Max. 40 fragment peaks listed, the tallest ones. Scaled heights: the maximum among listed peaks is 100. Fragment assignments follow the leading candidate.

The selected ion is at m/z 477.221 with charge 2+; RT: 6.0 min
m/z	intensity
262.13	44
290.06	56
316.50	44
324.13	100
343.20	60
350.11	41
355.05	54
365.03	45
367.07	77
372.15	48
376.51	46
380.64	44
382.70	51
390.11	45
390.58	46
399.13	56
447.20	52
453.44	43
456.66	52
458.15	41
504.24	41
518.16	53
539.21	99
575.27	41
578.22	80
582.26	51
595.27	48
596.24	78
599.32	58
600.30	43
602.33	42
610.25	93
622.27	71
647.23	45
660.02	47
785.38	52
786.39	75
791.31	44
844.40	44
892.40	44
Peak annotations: no assignments
Match: none found

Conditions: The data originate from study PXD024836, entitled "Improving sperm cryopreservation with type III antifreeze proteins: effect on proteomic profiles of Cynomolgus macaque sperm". Sample conditions: organism: Macaca fascicularis; material: sperm. The enzyme used for digestion was trypsin. The spectra were recorded on timsTOF Pro.